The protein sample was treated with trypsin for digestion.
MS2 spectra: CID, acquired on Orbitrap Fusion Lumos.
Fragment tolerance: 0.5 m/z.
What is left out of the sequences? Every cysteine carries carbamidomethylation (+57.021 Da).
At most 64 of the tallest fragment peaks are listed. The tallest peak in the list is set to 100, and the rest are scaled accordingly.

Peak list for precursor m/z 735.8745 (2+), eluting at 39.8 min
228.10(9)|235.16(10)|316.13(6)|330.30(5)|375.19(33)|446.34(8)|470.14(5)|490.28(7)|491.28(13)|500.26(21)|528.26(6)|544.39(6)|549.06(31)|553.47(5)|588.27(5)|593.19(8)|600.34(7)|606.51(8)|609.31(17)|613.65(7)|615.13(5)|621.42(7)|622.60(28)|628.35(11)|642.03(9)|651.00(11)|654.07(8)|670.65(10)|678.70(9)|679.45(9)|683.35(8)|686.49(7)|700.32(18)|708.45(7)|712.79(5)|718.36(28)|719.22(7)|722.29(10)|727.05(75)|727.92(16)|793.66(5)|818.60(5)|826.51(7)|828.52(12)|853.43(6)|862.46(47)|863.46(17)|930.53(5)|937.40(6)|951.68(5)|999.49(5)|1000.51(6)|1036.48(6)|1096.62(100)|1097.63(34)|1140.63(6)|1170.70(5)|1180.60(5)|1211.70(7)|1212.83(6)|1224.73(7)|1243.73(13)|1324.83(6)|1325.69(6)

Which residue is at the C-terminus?
Residue: lysine (K).

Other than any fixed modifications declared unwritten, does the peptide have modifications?
No, there is none to report.

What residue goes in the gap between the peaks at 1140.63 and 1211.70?
The distance between the peaks is 71.07, which fits the residue mass of alanine (A), 71.04.

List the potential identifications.
NIFPHPSMSEAIK (99%)

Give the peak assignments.
* 1096.62 = y10
* 727.05 = prec-H2O(2+)
* 862.46 = y8
* 1097.63 = y10 iso1
* 375.19 = b3
* 549.06 = y10(2+)
* 622.60 = y11(2+)
* 500.26 = y9(2+)
* 863.46 = y8 iso1
* 609.31 = b5
* 1243.73 = y11
* 491.28 = y9-H2O(2+)
* 228.10 = b2
* 1211.70 = b11
* 1140.63 = b10
* 1212.83 = b11 iso1
* 999.49 = y9

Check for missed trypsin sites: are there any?
No site was missed.